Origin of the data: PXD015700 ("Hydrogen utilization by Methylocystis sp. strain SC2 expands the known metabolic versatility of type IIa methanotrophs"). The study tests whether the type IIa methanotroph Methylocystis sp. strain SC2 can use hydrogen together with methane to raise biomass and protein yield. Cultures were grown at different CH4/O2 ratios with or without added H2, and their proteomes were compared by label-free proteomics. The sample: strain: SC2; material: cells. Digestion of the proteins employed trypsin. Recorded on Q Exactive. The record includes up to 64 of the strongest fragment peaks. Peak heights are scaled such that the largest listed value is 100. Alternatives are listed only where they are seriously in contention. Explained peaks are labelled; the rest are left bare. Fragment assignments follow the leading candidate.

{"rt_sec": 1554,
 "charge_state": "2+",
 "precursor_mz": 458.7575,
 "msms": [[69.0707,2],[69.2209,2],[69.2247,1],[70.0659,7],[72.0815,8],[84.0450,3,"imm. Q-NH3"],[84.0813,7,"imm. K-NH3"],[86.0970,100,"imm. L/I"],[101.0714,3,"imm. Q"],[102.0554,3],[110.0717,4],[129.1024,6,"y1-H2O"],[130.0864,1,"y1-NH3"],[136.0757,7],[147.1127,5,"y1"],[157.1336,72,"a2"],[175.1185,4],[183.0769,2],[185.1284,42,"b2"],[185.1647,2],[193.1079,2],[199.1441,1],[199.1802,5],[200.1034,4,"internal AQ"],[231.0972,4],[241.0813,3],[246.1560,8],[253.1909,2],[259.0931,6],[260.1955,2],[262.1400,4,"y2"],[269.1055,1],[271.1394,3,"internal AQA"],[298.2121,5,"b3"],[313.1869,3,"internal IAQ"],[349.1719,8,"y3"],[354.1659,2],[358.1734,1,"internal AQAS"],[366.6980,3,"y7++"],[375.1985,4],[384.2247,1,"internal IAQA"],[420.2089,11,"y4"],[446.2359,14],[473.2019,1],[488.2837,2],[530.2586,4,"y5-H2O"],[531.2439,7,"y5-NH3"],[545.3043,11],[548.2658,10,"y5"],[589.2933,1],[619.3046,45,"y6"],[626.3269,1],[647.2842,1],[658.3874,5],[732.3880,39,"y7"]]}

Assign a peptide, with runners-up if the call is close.
ALIAQASDK
Reliability: confident, 99%

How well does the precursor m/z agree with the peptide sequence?
Theoretical m/z 458.7585; mass error -2.3 ppm.

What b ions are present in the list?
b2 and b3.

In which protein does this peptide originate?
M3 family oligoendopeptidase (F7D13_13040, A0ABX6EJC2, Methylocystis rosea), residues 443 to 451 (other genes whose proteins hold it: 1).

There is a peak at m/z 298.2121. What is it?
m/z: 298.2121 | Ion: b3 | Description: the first 3 residues (ALI), charge 1+